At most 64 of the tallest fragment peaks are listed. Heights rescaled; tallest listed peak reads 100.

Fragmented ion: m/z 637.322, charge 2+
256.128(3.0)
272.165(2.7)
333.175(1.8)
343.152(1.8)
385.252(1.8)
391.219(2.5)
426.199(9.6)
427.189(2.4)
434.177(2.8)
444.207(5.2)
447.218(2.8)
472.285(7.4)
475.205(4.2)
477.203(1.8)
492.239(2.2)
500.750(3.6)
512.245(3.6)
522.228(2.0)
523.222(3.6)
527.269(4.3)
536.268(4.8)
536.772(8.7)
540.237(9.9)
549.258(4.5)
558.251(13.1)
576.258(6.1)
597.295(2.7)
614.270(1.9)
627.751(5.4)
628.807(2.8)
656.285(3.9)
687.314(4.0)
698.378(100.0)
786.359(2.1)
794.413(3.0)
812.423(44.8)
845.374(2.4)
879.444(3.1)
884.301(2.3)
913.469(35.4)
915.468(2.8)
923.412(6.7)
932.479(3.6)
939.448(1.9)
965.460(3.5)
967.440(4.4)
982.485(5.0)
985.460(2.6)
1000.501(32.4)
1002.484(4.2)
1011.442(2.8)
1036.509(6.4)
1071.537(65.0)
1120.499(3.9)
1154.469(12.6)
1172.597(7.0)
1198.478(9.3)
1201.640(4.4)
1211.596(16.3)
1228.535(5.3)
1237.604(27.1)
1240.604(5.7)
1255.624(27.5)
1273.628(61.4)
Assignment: TTASTNPESLPR
Probability correct: 0.99
Close rivals: none found
Modified residues: none
Elemental formula: C52H88N16O21
Protein: Uncharacterized protein (PDIGIT_LOCUS15512, A0A9W4XZE3)
Location: 1390-1401
Organism: Periconia digitata
Measured neutral mass: 1272.629 Da
Peaks accounted for: y3 at 385.25 | y4 at 472.29 | y6 at 698.38 | y7 at 812.42 | y8 at 913.47 | y9 at 1000.50 | y9^2 at 500.75 | y10 at 1071.54 | y10^2 at 536.27 | y11 at 1172.60 | b6 at 576.26 | y7-H2O at 794.41 | y9-H2O at 982.49 | y9-NH3^2 at 492.24 | y10-H2O^2 at 527.27 | b3-H2O at 256.13 | b5-H2O at 444.21 | b6-H2O at 558.25 | b7-NH3 at 656.29 | parent-NH3^2 at 628.81 | parent at 1273.63

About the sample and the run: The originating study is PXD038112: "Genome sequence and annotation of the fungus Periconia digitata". Species: Periconia digitata. Recorded for this sample: strain: Y3 (CNCM I-4278); material: mycelium. The protein sample was treated with trypsin for digestion. What were the spectra measured on? timsTOF Pro.